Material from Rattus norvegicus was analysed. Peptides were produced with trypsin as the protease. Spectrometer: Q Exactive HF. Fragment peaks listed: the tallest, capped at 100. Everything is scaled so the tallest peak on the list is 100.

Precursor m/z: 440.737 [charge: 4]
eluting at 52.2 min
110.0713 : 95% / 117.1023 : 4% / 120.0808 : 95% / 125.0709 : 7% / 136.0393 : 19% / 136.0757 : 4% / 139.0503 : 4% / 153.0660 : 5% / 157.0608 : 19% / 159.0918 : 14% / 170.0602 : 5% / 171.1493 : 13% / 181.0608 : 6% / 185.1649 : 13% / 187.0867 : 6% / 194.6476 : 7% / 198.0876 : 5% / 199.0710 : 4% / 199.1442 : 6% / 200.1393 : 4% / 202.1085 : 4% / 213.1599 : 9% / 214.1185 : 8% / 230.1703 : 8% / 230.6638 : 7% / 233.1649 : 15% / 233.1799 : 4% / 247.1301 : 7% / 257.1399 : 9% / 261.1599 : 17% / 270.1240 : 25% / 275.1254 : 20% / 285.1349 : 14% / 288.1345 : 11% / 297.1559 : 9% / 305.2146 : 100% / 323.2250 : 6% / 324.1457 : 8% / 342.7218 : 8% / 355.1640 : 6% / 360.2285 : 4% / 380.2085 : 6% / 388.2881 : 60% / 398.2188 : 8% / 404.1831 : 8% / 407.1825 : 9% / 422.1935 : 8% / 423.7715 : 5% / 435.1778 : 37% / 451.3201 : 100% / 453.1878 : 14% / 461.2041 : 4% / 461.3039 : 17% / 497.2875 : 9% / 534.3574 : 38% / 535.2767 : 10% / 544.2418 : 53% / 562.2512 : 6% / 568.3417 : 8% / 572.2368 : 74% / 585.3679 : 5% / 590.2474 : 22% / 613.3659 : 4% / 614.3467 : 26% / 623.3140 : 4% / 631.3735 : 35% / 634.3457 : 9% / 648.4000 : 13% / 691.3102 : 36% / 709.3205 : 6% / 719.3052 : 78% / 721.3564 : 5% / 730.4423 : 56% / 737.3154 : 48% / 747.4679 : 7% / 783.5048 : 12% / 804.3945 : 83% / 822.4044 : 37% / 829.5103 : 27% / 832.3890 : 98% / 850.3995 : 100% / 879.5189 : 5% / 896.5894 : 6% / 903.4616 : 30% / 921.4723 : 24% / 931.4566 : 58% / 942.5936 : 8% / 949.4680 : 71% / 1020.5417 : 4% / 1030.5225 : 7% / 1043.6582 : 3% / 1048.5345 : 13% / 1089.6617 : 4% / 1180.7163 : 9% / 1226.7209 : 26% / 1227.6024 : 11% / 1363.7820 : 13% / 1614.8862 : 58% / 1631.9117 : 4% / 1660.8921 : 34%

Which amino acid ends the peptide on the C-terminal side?
Lysine, K.

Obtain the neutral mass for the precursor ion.
1758.919 Da, obtained as 4 × (m/z − 1.00728).

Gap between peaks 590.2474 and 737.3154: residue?
The match is phenylalanine (F): gap 147.0680, residue mass 147.0684.

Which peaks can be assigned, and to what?
110.0713 immonium H | 120.0808 immonium F | 159.0918 immonium W | 171.1493 internal VV-CO | 185.1649 internal LV-CO | 199.1442 internal VV | 213.1599 internal LV | 214.1185 internal VN | 233.1649 internal FL-CO | 247.1301 internal HH-CO | 257.1399 internal HF-CO | 261.1599 internal FL | 275.1254 internal HH | 285.1349 internal HF | 288.1345 a2 | 305.2146 whole tag | 324.1457 internal WH | 360.2285 internal FLV | 398.2188 internal HFL | 422.1935 internal HHF | 435.1778 b3-H2O | 451.3201 y1 | 453.1878 b3 | 461.2041 internal WHH | 497.2875 internal HFLV | 534.3574 y2-CH4SO | 535.2767 internal HHFL | 562.2512 a4 | 572.2368 b4-H2O | 590.2474 b4 | 648.4000 y3-CH4SO | 709.3205 a5 | 719.3052 b5-H2O | 737.3154 b5 | 747.4679 y4-CH4SO | 822.4044 a6 | 832.3890 b6-H2O | 850.3995 b6 | 921.4723 a7 | 931.4566 b7-H2O | 949.4680 b7 | 1020.5417 a8 | 1030.5225 b8-H2O | 1048.5345 b8

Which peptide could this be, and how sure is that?
EWHHFLVVNM(+15.99)K(+304.21) (confidence 99%)

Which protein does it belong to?
Phosphatidylethanolamine-binding protein 1 (Pebp1, P31044), residues 83 to 93 (not unique: other genes encoding it, 1).

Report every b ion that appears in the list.
b3, b4, b5, b6, b7 and b8.

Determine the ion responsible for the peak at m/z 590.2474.
The ion b4 gives the peak at m/z 590.2474; it corresponds to the first 4 residues (EWHH), charge 1+.